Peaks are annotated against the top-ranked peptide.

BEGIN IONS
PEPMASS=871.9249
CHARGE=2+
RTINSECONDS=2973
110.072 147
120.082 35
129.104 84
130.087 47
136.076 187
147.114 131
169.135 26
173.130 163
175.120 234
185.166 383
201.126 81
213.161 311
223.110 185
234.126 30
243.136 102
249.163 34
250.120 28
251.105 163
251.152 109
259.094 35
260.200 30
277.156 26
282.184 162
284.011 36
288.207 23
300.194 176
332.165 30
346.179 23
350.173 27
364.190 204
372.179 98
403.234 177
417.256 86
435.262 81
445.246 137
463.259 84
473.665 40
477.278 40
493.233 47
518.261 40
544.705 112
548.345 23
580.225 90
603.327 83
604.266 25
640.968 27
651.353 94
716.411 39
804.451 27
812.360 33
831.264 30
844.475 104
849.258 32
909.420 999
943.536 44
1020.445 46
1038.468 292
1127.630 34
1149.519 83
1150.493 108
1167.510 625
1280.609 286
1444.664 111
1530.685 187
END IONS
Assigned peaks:
175.120 y1+ +R
403.234 y3+ +ID
518.261 y4+ +D
812.360 y6+ +YM
909.420 y7+ +P
1038.468 y8+ +E
1167.510 y9+ +E
1530.685 y12+ +SYI
213.161 b2+ +LV
300.194 b3+ +S
463.259 b4+ +Y
1020.445 y8-H2O+
282.184 b3-H2O+
445.246 b4-H2O+
185.166 a2+
435.262 a4+
223.110 internal-SY-CO
243.136 internal-IE
249.163 internal-YI-CO
251.105 internal-SY
259.094 internal-EE
277.156 internal-YI
332.165 internal-VSY-H2O
346.179 internal-SYI-H2O
350.173 internal-VSY
364.190 internal-SYI
372.179 internal-IEE
493.233 internal-SYIE
136.076 immonium Y
Candidates:
- LVSYIEEPYMDIDR | confident, 99%
Chemical formula: C78H119N17O26S; Calculated monoisotopic mass: 1741.8233 Da; Precursor error: +6.9 ppm; Intensity explained: 67%; Backbone bonds with an ion: 10 of 13; Species: Homo sapiens; Residues the ladder does not order: L1-V2, Y9-M10, I12-D13

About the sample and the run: The sample comes from Homo sapiens. Method used for fragmentation: HCD.